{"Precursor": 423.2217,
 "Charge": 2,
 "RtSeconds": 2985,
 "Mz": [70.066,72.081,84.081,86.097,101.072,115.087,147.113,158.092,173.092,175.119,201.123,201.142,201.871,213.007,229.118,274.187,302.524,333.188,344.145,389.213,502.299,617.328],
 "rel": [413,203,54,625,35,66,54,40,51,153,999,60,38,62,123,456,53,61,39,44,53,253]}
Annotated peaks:
175.119 y1 +R
274.187 y2 +V
389.213 y3 +D
502.299 y4 +L
617.328 y5 +D
229.118 b2 +DL
344.145 b3 +D
158.092 y1-17
201.123 a2
72.081 imm V
86.097 imm L/I
First choice: DLDLDVR (99%)
Precursor mass error: -0.2 ppm; Bond coverage: 5 of 6; Precursor neutral mass: 844.429 Da

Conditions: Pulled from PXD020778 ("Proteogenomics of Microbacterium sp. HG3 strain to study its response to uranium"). Material from Microbacterium sp. was analysed. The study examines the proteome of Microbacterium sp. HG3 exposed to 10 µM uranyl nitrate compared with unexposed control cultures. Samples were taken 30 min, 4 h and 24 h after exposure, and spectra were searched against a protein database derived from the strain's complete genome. Recorded for this sample: strain: HG3. The sample was digested using trypsin. Measured on Q Exactive HF.